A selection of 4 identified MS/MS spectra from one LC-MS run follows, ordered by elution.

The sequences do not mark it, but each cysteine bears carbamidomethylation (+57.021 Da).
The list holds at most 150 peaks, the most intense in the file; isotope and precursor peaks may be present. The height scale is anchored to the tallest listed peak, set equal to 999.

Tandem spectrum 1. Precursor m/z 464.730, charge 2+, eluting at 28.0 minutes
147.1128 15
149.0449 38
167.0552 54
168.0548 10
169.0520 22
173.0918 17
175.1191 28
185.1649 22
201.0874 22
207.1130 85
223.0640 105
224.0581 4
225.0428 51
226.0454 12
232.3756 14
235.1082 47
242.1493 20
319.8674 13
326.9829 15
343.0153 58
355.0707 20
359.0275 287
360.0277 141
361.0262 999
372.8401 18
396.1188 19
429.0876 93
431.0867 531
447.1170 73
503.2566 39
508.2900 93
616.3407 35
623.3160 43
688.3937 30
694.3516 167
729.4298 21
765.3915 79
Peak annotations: 175.1191 y(1) +R, 508.2900 y(4) +GYL, 623.3160 y(5) +D, 694.3516 y(6) +A, 765.3915 y(7) +A, 235.1082 b(2) +YA, 207.1130 a(2)
Top candidate: YAADGYLR
Chance of being right: 99%
Cleavages seen: 5 of 7
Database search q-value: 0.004

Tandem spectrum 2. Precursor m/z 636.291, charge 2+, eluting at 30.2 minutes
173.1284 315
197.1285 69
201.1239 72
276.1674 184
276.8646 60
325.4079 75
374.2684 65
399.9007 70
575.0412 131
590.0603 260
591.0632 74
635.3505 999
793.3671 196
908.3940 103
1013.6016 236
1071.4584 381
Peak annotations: 276.1674 y(2) +TR, 793.3671 y(7), 908.3940 y(8) +D, 1071.4584 y(9) +Y, 201.1239 b(2) +SI, 173.1284 a(2)
Top candidate: SIYDDSSLDTR
Chance of being right: 90%
Cleavages seen: 4 of 10
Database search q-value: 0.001

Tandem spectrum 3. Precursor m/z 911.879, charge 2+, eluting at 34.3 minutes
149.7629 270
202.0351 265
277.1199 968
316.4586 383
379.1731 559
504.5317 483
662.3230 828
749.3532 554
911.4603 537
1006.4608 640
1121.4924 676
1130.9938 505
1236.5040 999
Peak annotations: 662.3230 y(7), 749.3532 y(8) +S, 1006.4608 y(10) +EQ, 1121.4924 y(11) +D, 1236.5040 y(12) +D, 277.1199 b(2) +FE
Top candidate: FEYFDDEQSGGQSGTR
Chance of being right: 90%
Cleavages seen: 6 of 15
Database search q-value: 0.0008

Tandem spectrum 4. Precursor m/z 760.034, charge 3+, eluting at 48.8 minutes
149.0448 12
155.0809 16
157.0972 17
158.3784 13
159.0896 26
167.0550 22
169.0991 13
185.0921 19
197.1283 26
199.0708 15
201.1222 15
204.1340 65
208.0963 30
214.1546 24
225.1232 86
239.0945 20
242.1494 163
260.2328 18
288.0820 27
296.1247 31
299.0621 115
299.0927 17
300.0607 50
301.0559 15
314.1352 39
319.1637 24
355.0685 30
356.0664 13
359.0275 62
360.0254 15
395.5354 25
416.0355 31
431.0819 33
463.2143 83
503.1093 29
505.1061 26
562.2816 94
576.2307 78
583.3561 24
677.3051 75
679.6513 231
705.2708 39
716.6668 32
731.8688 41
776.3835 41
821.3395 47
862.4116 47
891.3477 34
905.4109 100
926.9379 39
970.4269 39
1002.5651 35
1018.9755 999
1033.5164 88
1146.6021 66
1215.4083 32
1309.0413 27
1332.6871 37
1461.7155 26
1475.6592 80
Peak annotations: 204.1340 y(2) +GK, 319.1637 y(3) +D, 463.2143 y(5) +GS, 562.2816 y(6) +V, 677.3051 y(7) +D, 776.3835 y(8) +V, 905.4109 y(9) +E, 1033.5164 y(10) +K, 1146.6021 y(11) +I, 1332.6871 y(12) +W, 1461.7155 y(13) +E, 862.4116 y(15)^2+ +FD, 926.9379 y(16)^2+ +E, 1018.9755 y(18)^2+ +PS, 679.6513 y(18)^3+, 242.1494 b(2) +LQ, 225.1232 b(2)-NH3, 214.1546 a(2), 157.0972 internal VG, 185.0921 internal PS, 296.1247 internal PSE-H2O, 314.1352 internal PSE, 576.2307 internal PSEFD, 705.2708 internal PSEFDE, 159.0896 imm. W
Top candidate: LQPSEFDEWIKEVDVGSDGK
Chance of being right: 99%
Cleavages seen: 14 of 19
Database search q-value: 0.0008

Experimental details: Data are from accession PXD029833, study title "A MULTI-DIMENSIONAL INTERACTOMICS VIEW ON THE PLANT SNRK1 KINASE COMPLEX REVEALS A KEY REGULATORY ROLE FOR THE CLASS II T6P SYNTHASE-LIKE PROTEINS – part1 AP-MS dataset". Sample species: Arabidopsis thaliana. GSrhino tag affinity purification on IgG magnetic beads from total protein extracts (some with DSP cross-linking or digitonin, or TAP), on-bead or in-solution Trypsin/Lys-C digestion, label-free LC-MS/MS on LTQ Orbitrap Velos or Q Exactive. Proteolytic enzyme: trypsin.